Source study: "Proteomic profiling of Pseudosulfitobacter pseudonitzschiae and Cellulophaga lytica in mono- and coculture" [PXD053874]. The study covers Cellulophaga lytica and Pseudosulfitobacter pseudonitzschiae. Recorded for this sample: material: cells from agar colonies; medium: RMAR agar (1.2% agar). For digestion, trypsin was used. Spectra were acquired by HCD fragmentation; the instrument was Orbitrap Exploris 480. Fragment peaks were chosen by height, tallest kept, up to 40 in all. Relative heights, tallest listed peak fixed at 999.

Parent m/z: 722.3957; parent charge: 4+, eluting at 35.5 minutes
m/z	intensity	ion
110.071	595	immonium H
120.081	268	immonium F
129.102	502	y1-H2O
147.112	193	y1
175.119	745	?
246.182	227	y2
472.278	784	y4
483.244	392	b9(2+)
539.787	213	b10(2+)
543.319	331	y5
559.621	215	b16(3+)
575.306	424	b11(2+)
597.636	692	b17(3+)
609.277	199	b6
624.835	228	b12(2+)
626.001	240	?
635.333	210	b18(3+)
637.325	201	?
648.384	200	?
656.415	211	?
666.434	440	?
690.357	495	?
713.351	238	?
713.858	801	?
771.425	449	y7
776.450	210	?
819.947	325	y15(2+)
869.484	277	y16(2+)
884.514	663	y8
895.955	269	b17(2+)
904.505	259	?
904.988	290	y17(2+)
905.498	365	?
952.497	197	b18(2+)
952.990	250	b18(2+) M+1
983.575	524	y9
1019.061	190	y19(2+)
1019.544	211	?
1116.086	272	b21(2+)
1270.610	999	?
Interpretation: ASHQGQKLDLAVGFSHNIVLDIAPEVK (99%)
Chemical formula: C129H208N36O39 | Explained intensity: 62% | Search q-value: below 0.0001 | Protein: Large ribosomal subunit protein uL6 (rplF, F0RF07) | Location: 95-121 | Species: Cellulophaga lytica | Residues whose order the peaks leave open: A1-Q6, K7-L8, G13-H16, P24-E25